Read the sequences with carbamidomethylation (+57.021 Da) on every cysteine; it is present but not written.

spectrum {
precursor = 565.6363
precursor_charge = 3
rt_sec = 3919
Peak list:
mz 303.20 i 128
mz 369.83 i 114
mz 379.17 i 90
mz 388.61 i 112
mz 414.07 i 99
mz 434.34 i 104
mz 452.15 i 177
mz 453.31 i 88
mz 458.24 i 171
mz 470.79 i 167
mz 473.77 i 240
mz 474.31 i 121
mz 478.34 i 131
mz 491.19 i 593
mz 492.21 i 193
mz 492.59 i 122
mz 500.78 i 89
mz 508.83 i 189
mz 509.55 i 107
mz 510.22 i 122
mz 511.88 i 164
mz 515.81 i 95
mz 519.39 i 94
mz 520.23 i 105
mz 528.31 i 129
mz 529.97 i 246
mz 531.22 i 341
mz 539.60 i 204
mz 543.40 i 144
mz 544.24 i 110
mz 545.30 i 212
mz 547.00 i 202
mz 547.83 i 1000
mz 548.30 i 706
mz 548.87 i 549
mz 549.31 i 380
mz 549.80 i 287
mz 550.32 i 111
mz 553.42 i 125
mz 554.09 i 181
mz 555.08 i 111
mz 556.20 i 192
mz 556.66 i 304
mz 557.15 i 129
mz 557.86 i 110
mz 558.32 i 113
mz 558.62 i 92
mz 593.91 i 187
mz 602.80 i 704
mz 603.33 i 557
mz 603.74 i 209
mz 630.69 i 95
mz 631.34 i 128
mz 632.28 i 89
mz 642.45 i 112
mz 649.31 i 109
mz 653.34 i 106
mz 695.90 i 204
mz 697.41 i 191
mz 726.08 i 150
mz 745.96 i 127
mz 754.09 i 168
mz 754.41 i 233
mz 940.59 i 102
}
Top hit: STVAVNLAYTLAGMGAR, 90%
Monoisotopic mass: 1693.8821 Da; Error: +2.9 ppm; Source protein: Fe-S cluster assembly factor HCF101, chloroplastic (HCF101, Q6STH5); Protein positions: 191-207; Taxon: Arabidopsis thaliana; Measured neutral mass: 1693.887 Da
Interpreted peaks:
303.20,y3
434.34,y4
491.19,y5
388.61,y8^2
754.09,y15^2
458.24,b5
602.80,b12^2
631.34,b13^2
492.21,y5 isotope

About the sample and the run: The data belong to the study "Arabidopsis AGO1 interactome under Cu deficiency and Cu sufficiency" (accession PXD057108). Biological source: Arabidopsis thaliana. The sample: strain: Col-0; material: seedlings; time: 12 days growth; extract: Strep-Tactin affinity purification of TST-AGO1 complexes. The enzyme used for digestion was trypsin. Data were collected with CID fragmentation on Orbitrap Fusion. Fragment masses are of low resolution, good to about 0.5 m/z.